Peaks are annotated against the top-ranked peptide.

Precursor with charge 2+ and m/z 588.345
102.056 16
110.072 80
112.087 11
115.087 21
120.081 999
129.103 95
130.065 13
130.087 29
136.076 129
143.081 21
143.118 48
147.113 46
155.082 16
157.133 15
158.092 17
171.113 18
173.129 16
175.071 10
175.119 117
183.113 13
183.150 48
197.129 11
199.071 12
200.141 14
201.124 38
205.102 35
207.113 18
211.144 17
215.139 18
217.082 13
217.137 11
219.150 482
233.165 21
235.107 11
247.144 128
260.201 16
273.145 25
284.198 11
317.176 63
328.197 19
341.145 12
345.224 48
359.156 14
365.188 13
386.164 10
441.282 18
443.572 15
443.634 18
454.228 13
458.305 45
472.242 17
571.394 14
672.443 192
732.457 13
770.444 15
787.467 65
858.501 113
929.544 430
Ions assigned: 175.119 [y1] | 345.224 [y3] | 458.305 [y4] | 571.394 [y5] | 672.443 [y6] | 787.467 [y7] | 858.501 [y8] | 929.544 [y9] | 247.144 [b2] | 158.092 [y1-17] | 328.197 [y3-17] | 441.282 [y4-17] | 770.444 [y7-17] | 219.150 [a2] | 115.087 [internal AA-28] | 143.081 [internal AA] | 143.118 [internal VA-28] | 171.113 [internal VA] | 197.129 [internal TL-18] | 199.071 [internal DT-18] | 215.139 [internal TL] | 217.082 [internal DT] | 284.198 [internal LIG] | 359.156 [internal AADT] | 112.087 [R-17 immonium] | 120.081 [F immonium]
Candidate: FVAADTLIGLR
Conf.: 0.99
Theoretical neutral mass: 1174.6710 Da | From protein: site-specific DNA-methyltransferase (adenine-specific) (HMPREF9195_00970, A0AA87TF81) | Protein positions: 593-603

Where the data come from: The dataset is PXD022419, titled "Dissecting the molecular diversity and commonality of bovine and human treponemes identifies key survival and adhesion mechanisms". Sample conditions: material: cell pellet. Digestion: trypsin. MS used: Q Exactive.